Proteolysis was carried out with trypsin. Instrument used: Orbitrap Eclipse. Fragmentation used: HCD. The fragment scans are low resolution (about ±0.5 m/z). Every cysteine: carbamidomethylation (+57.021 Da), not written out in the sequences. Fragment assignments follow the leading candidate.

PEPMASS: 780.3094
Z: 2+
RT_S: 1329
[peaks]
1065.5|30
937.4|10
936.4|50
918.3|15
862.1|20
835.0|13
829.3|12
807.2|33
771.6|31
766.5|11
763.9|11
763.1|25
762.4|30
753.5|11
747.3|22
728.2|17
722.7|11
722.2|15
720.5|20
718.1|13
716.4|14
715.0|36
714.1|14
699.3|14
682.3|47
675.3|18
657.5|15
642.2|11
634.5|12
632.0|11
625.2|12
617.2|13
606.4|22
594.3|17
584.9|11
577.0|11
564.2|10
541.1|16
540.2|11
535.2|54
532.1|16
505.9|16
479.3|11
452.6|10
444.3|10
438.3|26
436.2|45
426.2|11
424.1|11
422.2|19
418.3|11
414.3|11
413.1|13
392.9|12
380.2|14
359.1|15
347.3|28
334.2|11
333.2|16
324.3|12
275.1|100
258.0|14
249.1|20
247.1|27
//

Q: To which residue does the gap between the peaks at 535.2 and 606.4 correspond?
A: Gap: 71.2 | Match: alanine (A) | Residue mass: 71.0

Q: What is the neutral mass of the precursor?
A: The value is 1558.604 Da, the product of (m/z − 1.00728) and 2.

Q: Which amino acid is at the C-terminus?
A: Lysine (K).

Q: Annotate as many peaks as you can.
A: 436.2 y3+ +CEK | 535.2 y4+ +V | 606.4 y5+ +A | 720.5 y6+ +N | 807.2 y7+ +S | 936.4 y8+ +E | 1065.5 y9+ +E | 275.1 b2+ +NC | 438.3 b3+ +Y | 258.0 b2-NH3+ | 247.1 a2+ | 771.6 prec-H2O++ | 937.4 y8+ M+1

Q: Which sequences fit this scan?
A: {"NCYGEESNAVCEK": "99%"}

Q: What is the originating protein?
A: Alpha-2-macroglobulin (A2M, Q7SIH1, Bos taurus), residues 277 to 289.